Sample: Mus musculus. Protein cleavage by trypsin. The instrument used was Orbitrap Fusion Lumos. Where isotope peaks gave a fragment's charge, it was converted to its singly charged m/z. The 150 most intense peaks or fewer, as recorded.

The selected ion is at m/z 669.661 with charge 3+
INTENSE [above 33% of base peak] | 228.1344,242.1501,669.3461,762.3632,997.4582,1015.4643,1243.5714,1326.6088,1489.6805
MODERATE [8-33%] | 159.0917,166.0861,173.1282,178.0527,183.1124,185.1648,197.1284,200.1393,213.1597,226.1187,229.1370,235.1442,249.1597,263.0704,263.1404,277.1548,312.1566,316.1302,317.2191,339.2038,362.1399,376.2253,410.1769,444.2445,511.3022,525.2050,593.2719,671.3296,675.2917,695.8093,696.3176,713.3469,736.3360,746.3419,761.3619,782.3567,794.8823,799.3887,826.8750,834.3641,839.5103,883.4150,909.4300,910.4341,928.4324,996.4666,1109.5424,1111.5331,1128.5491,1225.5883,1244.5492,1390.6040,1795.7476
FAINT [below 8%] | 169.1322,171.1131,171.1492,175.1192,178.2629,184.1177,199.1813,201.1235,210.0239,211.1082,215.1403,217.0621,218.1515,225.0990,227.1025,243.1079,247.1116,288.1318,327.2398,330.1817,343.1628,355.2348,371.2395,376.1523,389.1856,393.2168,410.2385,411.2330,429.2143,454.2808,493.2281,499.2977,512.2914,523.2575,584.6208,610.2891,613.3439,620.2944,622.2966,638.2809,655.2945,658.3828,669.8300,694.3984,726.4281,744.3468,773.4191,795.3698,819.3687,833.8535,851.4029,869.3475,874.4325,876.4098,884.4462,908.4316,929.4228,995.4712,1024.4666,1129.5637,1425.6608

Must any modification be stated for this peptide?
The answer is yes: oxidation on M7 and carbamidomethylation on C13.

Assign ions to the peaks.
y3 = 317.2191, y4 = 454.2808, y5 = 511.3022, y6 = 671.3296, y7 = 799.3887, y8 = 928.4324, y9 = 1015.4643, y10 = 1128.5491, y11 = 1243.5714, y11(2+) = 622.2966, y12 = 1390.6040, y12(2+) = 695.8093, y13 = 1489.6805, y14(2+) = 826.8750, y15(2+) = 883.4150, b3 = 242.1501, b4 = 355.2348, y7-NH3 = 782.3567, y9-H2O = 997.4582, y12-CH4SO = 1326.6088, y13-H2O(2+) = 736.3360, a4 = 327.2398, int(VM[+15.9949]D) = 362.1399, int(M[+15.9949]DL) = 376.1523, int(VLY) = 376.2253, int(YVM[+15.9949]) = 410.1769, int(LYVM[+15.9949]) = 523.2575, int(YVM[+15.9949]D) = 525.2050

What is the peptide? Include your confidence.
AAVLYVM[+15.9949]DLSEQC[+57.0215]GHGLK, very high

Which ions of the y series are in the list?
y3, y4, y5, y6, y7, y8, y9, y10, y11, y12, y13, y14 and y15.

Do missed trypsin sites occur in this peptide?
No missed cleavages.

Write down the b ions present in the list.
b3 and b4.

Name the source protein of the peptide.
GTP-binding protein 4 (Gtpbp4, Q99ME9), residues 249 to 266.